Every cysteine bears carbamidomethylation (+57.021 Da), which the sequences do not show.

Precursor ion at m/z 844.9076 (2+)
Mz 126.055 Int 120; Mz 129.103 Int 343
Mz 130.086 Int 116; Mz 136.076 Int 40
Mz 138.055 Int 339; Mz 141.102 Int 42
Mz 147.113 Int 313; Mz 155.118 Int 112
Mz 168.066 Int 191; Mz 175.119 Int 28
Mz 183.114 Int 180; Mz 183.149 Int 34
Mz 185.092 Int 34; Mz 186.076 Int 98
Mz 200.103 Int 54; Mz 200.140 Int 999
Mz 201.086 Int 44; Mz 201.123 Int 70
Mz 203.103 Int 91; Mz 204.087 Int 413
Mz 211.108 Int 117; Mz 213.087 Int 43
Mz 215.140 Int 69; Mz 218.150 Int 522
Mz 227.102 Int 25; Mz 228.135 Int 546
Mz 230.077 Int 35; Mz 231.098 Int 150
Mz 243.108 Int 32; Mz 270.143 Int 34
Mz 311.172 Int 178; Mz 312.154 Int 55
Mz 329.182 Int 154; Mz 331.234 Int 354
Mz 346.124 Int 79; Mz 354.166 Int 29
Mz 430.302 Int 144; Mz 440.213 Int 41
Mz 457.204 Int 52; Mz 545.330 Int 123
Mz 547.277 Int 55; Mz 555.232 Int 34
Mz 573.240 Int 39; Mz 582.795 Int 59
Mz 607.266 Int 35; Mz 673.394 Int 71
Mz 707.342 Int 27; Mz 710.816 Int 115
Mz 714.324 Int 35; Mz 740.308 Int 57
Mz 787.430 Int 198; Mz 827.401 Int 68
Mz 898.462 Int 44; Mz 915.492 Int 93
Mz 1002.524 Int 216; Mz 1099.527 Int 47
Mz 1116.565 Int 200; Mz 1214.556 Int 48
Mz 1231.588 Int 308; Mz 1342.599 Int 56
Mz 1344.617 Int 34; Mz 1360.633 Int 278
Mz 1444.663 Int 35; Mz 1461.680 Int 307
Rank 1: NLTEDNSQNQDVIAK - confident
Calculated mass: 1687.8013 Da
Bond coverage: 13 of 14
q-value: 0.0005
Species: Mus musculus
Order taken from the database: N1-L2
Ions assigned: 129.103 is y1-H2O+; 130.086 is y1-NH3+; 147.113 is y1+; 200.140 is a2+; 201.123 is y2-NH3+; 203.103 is int(TE-CO); 211.108 is b2-NH3+; 213.087 is int(TE-H2O); 215.140 is int(LT); 218.150 is y2+; 228.135 is b2+; 230.077 is int(DN); 231.098 is int(TE); 243.108 is int(QN); 311.172 is b3-H2O+; 312.154 is b3-NH3+; 329.182 is b3+; 331.234 is y3+; 346.124 is int(TED); 430.302 is y4+; 440.213 is b4-H2O+; 457.204 is int(NQDV); 545.330 is y5+; 673.394 is y6+; 787.430 is y7+; 898.462 is y8-NH3+; 915.492 is y8+; 1002.524 is y9+; 1099.527 is y10-NH3+; 1116.565 is y10+; 1214.556 is y11-NH3+; 1231.588 is y11+; 1360.633 is y12+; 1444.663 is y13-NH3+; 1461.680 is y13+

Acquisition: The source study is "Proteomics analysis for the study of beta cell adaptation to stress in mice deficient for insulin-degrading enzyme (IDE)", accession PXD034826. Sample: Mus musculus. Recorded for this sample: strain: NOD; material: pancreatic islets. The proteins underwent trypsin digestion. Spectra were acquired on timsTOF. Where isotope peaks gave a fragment's charge, it was converted to its singly charged m/z.